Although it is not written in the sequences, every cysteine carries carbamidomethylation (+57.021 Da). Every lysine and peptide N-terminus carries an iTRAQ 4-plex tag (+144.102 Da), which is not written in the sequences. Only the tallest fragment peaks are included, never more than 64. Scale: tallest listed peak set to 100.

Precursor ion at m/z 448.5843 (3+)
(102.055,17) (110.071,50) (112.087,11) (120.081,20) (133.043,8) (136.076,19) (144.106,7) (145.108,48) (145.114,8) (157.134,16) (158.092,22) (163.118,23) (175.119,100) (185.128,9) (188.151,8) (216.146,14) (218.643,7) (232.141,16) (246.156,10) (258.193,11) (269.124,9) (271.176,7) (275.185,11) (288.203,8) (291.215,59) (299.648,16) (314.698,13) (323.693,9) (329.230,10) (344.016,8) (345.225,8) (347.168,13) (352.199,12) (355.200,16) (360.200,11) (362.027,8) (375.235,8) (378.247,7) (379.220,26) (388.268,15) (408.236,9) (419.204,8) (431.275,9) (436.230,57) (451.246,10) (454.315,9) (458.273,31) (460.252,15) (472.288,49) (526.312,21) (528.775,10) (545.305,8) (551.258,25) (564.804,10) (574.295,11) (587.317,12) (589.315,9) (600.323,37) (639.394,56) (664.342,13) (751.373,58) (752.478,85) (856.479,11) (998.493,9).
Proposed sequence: ALEEERPSLR - confident
Precursor error: -1.2 ppm
Residues whose order the peaks leave open: none
Assigned peaks:
- y1, 175.119
- y2, 288.203
- y3, 375.235
- y4, 472.288
- y5++, 314.698
- y6++, 379.220
- y9++, 564.804
- b1, 216.146
- b2, 329.230
- b3, 458.273
- b4, 587.317
- b8++, 528.775
- y1-NH3, 158.092
- y2-NH3, 271.176
- y8-NH3, 998.493
- a1, 188.151
- imm E, 102.055
- imm R-NH3, 112.087
- intact tag, 145.108

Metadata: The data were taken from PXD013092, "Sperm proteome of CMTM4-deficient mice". Derived from Mus musculus. Recorded for this sample: material: sperm; itraq mix: Cmtm4 knockout and wild type. The enzyme used for digestion was trypsin. The instrument was Q Exactive.